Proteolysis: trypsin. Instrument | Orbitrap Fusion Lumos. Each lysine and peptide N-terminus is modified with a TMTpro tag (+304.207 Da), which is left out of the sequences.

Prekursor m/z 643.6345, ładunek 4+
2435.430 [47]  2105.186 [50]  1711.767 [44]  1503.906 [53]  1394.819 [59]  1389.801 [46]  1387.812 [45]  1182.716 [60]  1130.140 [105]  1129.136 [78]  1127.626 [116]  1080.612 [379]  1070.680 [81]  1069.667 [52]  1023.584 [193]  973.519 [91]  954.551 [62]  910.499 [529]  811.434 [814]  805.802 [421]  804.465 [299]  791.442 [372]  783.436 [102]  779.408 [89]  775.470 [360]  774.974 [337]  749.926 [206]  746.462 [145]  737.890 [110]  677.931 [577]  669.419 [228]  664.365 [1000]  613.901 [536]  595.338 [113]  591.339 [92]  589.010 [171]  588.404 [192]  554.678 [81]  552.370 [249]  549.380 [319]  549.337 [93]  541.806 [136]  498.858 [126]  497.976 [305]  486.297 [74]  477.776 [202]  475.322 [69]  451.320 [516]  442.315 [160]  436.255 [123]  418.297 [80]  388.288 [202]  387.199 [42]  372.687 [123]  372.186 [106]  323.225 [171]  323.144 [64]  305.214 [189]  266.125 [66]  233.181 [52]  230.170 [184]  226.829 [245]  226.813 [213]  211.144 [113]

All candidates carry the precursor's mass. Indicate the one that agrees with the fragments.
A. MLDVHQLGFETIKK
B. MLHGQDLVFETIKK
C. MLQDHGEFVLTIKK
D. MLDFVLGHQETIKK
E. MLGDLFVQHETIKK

Choice D, MLDFVLGHQETIKK. Number of matched b and y ions: 9 for A, 8 for B, 7 for C, 18 for D and 11 for E.

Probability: 0.99
Assignments: b3 at 664.365; b4 at 811.434; y6++ at 677.931; y5++ at 613.901; b5 at 910.499; y1 at 451.320; b7 at 1080.612; y8++ 13C at 775.470; y8++ at 774.974; y4++ at 549.380; y7+++ at 497.976; y6-NH3++ at 669.419; b6 at 1023.584; tag ion at 305.214; y2++ at 442.315; y7++ at 746.462; y3++ at 498.858; b1 at 436.255; b10++ at 737.890; a4 at 783.436; b2 at 549.337; b11-H2O++ at 779.408; y9+++ at 554.678; internal HQ at 266.125; internal GHQ at 323.144